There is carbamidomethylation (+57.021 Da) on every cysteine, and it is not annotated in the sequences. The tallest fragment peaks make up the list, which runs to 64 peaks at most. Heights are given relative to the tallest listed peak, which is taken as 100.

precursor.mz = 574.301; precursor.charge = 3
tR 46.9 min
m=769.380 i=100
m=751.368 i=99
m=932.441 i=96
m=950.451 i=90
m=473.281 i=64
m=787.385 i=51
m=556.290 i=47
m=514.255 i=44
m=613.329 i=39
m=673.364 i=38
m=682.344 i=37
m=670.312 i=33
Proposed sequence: VELVDGSSYLGQPLPF (confidence 90%)
Modified residues: none
Molecular formula: C80H121N17O25
Matched intensity: 71%
Bonds covered: 5 of 15
Precursor neutral mass: 1719.881 Da
Peptide ends: one end was not made by the enzyme
Stretches of unproven order: V1-D5, L10-Q12, P13-F16
Fragment ions:
m=769.380 i=100 [b8-H2O]
m=751.368 i=99 [none]
m=932.441 i=96 [b9-H2O]
m=950.451 i=90 [b9]
m=473.281 i=64 [y4]
m=787.385 i=51 [b8]
m=556.290 i=47 [b5]
m=514.255 i=44 [none]
m=613.329 i=39 [b6]
m=673.364 i=38 [none]
m=682.344 i=37 [b7-H2O]
m=670.312 i=33 [none]

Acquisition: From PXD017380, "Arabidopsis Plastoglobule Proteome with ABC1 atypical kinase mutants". Species of origin: Arabidopsis thaliana. Recorded for this sample: strain: Col-0; time: 2.5 weeks growth; medium: soil, 16 hour photoperiod. Proteins were digested with trypsin. Data acquired on Q Exactive.